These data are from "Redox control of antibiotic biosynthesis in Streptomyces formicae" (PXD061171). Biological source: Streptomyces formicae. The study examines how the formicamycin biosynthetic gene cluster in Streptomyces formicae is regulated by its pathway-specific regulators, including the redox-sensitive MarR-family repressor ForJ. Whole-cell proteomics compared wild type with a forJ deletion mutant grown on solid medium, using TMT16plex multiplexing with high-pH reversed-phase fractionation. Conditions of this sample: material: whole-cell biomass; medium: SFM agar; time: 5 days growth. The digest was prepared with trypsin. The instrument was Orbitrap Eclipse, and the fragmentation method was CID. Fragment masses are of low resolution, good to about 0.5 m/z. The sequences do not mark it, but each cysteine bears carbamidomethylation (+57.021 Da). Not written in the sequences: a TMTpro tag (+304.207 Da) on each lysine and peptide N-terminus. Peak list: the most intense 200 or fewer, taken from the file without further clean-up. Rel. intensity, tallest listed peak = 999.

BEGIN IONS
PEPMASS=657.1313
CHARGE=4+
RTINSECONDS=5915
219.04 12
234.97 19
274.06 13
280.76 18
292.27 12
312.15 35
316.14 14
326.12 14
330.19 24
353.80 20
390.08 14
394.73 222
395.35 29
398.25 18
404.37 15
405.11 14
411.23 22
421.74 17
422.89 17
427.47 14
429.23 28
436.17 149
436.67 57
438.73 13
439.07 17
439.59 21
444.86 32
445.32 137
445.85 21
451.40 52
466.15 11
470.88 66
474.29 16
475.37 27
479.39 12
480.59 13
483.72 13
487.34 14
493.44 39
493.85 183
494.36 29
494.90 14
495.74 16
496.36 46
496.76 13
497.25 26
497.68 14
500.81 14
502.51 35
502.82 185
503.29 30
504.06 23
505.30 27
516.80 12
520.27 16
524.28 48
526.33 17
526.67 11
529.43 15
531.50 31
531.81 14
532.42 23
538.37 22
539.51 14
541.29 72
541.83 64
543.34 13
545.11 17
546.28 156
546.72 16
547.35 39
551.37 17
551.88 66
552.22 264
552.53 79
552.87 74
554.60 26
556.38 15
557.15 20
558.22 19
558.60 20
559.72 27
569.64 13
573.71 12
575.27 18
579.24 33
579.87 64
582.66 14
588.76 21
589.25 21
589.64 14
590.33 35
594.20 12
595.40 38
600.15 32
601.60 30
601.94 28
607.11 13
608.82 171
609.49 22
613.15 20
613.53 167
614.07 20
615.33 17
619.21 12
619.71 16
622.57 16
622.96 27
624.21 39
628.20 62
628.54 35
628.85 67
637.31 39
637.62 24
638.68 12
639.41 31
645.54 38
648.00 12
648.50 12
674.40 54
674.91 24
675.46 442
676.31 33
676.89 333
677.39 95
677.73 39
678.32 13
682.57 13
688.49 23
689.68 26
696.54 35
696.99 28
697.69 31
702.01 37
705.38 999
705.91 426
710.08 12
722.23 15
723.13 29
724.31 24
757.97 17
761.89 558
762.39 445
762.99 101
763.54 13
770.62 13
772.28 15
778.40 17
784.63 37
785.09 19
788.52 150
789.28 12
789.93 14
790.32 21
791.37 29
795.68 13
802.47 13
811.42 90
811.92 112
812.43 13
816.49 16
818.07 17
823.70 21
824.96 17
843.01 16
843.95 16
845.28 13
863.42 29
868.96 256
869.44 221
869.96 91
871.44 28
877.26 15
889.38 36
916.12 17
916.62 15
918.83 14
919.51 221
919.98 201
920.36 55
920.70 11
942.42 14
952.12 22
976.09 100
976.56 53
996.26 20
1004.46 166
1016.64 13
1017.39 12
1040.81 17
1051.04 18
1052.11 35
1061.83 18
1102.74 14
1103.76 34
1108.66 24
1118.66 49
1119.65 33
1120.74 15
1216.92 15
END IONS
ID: VAAELTDVLGPHPLLAEALHVR, probability 0.99
Chemical formula: C113[13C]7H198N30[15N]2O33 | Monoisotopic mass: 2624.4975 Da | Mass error: -0.5 ppm | Matched intensity: 41% | Cleavages seen: 13 of 21 | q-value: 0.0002 | Protein match: Putative secreted protein (KY5_0969, A0A291Q3B4) | Location: 138-159 | Organism: Streptomyces formicae | Stretches of unproven order: V1-A2, P11-H12, P13-E17, H20-R22
Peaks accounted for:
m/z 394.73: b5 2+
m/z 411.23: y3
m/z 445.32: b6 2+
m/z 475.37: b2
m/z 524.28: y4
m/z 546.28: b3
m/z 595.40: y5
m/z 608.82: b9 2+
m/z 613.53: y17 3+
m/z 675.46: b4
m/z 676.31: b4 isotope
m/z 676.89: y12 2+
m/z 705.38: y13 2+
m/z 761.89: y14 2+
m/z 788.52: b5
m/z 811.42: y15 2+
m/z 868.96: y16 2+
m/z 889.38: b6
m/z 919.51: y17 2+
m/z 976.09: y18 2+
m/z 1004.46: b7
m/z 1103.76: b8
m/z 1118.66: y10
m/z 1119.65: y10 isotope